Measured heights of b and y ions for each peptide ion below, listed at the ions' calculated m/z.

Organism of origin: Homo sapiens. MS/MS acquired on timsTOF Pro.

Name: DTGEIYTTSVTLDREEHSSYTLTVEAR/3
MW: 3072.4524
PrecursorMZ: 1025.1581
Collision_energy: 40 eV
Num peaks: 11
403.146 100 b4
516.230 54 b5
789.446 44 y7
953.469 53 y16(2+)
1039.542 26 y9
1097.043 45 y19(2+)
1126.574 18 y10
1147.567 66 y20(2+)
1198.090 66 y21(2+)
1279.622 70 y22(2+)
1414.659 32 b25(2+)

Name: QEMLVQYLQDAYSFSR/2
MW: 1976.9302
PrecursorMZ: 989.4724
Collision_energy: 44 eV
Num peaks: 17
258.108 100 b2
389.149 56 b3
409.219 50 y3
496.251 58 y4
502.233 21 b4
601.301 60 b5
729.360 46 b6
730.352 94 y6
845.379 65 y7
973.437 83 y8
1005.507 54 b8
1086.521 60 y9
1133.566 51 b9
1249.585 41 y10
1377.643 35 y11
1476.712 20 y12
1482.693 30 b12

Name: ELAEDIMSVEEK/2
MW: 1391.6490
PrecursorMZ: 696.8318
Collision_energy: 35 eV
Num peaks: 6
276.155 61 y2
405.198 100 y3
504.266 52 y4
591.298 55 y5
722.339 42 y6
950.450 39 y8

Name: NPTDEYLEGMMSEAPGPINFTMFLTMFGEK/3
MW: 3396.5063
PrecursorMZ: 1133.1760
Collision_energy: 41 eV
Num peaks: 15
333.177 100 y3
480.245 98 y4
557.220 42 b5
712.333 40 y6
720.284 41 b6
833.368 58 b7
866.925 65 y15(2+)
915.452 92 y16(2+)
950.970 76 y17(2+)
962.410 45 b8
972.486 15 y8
1019.432 89 b9
1204.574 43 y10
1568.624 57 b14
1675.822 43 y14

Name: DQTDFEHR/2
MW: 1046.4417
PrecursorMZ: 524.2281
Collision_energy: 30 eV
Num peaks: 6
312.178 100 y2
441.220 77 y3
460.167 56 b4
588.289 77 y4
703.316 7 y5
804.363 63 y6

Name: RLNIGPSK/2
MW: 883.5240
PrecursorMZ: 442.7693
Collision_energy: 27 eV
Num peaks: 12
234.145 6 y2
270.192 3 b2
331.198 14 y3
384.235 35 b3
388.219 9 y4
497.319 20 b4
501.303 5 y5
554.341 100 b5
615.346 5 y6
651.394 7 b6
728.430 8 y7
738.426 33 b7

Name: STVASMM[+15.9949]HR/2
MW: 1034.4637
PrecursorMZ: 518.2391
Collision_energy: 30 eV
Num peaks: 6
288.155 100 b3
459.213 46 y3
590.254 32 y4
677.286 71 y5
748.323 37 y6
847.391 37 y7

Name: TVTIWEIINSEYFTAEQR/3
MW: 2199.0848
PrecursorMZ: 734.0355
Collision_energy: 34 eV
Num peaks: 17
302.171 34 b3
303.178 47 y2
415.255 55 b4
432.220 55 y3
503.257 75 y4
604.305 17 y5
730.377 74 b6
751.373 100 y6
843.461 55 b7
914.437 91 y7
956.545 54 b8
1000.492 57 y16(2+)
1043.479 8 y8
1130.511 39 y9
1244.554 33 y10
1357.638 43 y11
1449.726 7 b12